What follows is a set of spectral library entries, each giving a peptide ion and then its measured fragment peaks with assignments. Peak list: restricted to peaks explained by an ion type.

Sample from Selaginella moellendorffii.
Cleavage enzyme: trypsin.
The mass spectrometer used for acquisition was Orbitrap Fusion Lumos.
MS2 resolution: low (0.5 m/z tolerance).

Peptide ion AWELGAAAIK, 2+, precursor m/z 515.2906
peak(230.23, 7) (a2);
peak(258.10, 29) (b2);
peak(387.21, 24) (b3);
peak(402.40, 5) (y4);
peak(473.40, 8) (y5);
peak(500.33, 32) (b4);
peak(501.18, 12) (b4+i);
peak(506.16, 30) (p-18^2);
peak(530.47, 45) (y6);
peak(531.50, 13) (y6+i);
peak(557.29, 16) (b5);
peak(558.20, 7) (b5+i);
peak(628.45, 5) (b6);
peak(643.56, 45) (y7);
peak(644.55, 17) (y7+i);
peak(754.55, 5) (y8-18);
peak(770.56, 5) (b8);
peak(772.62, 100) (y8);
peak(773.60, 34) (y8+i);
peak(883.60, 23) (b9);
peak(884.56, 8) (b9+i)
Posterior probability: 0.99

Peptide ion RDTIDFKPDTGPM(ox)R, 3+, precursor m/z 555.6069
peak(395.41, 27) (y7^2);
peak(401.28, 4) (y3-18);
peak(476.39, 3) (y4);
peak(487.48, 7) (b8^2);
peak(533.08, 100) (y9^2);
peak(544.98, 17) (b9^2);
peak(577.39, 14) (y5);
peak(578.40, 5) (y5+i);
peak(601.42, 95) (b5);
peak(602.41, 23) (b5+i);
peak(692.47, 5) (y6);
peak(693.50, 2) (y6+i);
peak(748.53, 47) (b6);
peak(749.53, 17) (b6+i);
peak(789.51, 80) (y7);
peak(790.50, 31) (y7+i);
peak(876.67, 29) (b7);
peak(877.65, 10) (b7+i)
Posterior probability: 0.99

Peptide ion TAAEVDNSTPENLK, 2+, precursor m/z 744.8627
peak(373.35, 7) (b4);
peak(454.28, 9) (b5-18);
peak(472.32, 7) (b5);
peak(587.48, 7) (b6);
peak(600.49, 100) (y5);
peak(601.48, 17) (y5+i);
peak(659.14, 27) (y12^2);
peak(701.55, 37) (y6 or b7);
peak(735.67, 56) (p-18^2);
peak(771.53, 11) (b8-17 or y7-17);
peak(788.63, 26) (y7 or b8);
peak(871.58, 24) (b9-18);
peak(889.58, 33) (b9);
peak(890.76, 8) (b9+i);
peak(902.76, 19) (y8);
peak(999.60, 7) (y9-18);
peak(1017.76, 63) (y9);
peak(1018.80, 18) (y9+i);
peak(1116.83, 37) (y10);
peak(1117.77, 13) (y10+i);
peak(1229.77, 7) (b12);
peak(1245.80, 8) (y11);
peak(1342.88, 9) (b13);
peak(1343.93, 7) (b13+i)
Posterior probability: 0.99